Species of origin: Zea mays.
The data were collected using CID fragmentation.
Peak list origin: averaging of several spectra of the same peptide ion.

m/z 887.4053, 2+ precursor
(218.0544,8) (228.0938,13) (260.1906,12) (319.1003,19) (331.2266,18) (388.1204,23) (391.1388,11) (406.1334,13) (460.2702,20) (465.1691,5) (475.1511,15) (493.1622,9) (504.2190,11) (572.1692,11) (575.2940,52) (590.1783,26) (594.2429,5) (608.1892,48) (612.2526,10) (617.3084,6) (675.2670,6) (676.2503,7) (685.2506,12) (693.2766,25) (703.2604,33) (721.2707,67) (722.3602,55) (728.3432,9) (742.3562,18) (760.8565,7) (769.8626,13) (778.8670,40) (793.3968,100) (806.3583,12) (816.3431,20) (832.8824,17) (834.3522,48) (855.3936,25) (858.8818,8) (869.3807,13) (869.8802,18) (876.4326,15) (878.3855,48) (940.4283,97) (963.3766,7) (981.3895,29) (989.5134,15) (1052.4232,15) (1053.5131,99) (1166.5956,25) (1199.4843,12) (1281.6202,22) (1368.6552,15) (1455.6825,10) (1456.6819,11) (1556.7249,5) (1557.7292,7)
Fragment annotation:
  260.1906 y2
  331.2266 y3
  460.2702 y4
  575.2940 y5
  722.3602 y6
  793.3968 y7
  940.4283 y8
  1053.5131 y9
  1166.5956 y10
  1281.6202 y11
  1368.6552 y12
  1455.6825 y13
  728.3432 y13^2+
  1556.7249 y14
  778.8670 y14^2+
  858.8818 y15^2+
  218.0544 b2
  319.1003 b3
  406.1334 b4
  493.1622 b5
  608.1892 b6
  721.2707 b7
  834.3522 b8
  981.3895 b9
  1052.4232 b10
  1199.4843 b11
  876.4326 y8-CH4SO
  989.5134 y9-CH4SO
  769.8626 y14-H2O^2+
  388.1204 b4-H2O
  475.1511 b5-H2O
  590.1783 b6-H2O
  703.2604 b7-H2O
  816.3431 b8-H2O
  963.3766 b9-H2O
  465.1691 a5
  693.2766 a7
  806.3583 a8
  855.3936 p-CH4SO^2+
  878.3855 p-H2O^2+
  391.1388 int. TSSD
  1456.6819 y13 isotope
  1557.7292 y14 isotope
Peptide call: GC(cam)TSSDILM(ox)AFDEAIK (very strong, 99%)
PTMs: carbamidomethylation on C2 and oxidation on M9 | Formula: C74H120N18O28S2 | Calculated mass: 1772.7961 Da | Intensity explained: 88% | Backbone bonds with an ion: 14 of 15 | Residues whose order the peaks leave open: I15-K16